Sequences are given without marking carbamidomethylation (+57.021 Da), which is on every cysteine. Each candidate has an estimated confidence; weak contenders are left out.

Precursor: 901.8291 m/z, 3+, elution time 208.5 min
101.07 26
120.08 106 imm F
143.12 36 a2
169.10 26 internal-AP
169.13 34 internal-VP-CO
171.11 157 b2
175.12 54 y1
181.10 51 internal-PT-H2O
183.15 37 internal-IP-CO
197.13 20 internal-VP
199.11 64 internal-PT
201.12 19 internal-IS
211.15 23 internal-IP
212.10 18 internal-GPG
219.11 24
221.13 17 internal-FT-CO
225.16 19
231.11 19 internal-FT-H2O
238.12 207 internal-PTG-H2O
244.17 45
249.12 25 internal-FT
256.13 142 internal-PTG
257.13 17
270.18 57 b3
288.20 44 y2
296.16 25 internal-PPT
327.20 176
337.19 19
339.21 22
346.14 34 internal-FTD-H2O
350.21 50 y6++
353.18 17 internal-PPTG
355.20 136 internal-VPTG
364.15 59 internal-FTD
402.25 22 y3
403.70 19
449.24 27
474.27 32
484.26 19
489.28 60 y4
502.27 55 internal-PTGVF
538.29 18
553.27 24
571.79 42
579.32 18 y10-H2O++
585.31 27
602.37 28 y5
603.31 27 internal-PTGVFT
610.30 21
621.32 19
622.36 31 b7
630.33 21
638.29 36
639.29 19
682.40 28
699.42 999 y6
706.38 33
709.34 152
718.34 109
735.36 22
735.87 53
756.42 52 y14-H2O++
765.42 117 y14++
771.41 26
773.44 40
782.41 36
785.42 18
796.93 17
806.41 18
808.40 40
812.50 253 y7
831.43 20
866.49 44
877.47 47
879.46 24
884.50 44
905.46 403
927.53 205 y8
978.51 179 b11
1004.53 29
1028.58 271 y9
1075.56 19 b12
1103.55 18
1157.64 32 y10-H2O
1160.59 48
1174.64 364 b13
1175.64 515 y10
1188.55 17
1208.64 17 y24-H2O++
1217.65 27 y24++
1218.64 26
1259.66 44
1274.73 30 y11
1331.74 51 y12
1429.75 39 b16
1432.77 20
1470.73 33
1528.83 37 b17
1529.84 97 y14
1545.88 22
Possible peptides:
#1 AVVPPTGPGMAPVPTGVFTDIPISNIR	secure
PTMs: none | Chemical formula: C123H199N31O35S | Monoisotopic mass: 2702.4466 Da | Species: Homo sapiens

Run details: The sample is from Homo sapiens. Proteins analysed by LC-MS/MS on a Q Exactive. Recorded for this sample: method: Q Exactive, LC-MS/MS. Fragment ions were generated by HCD.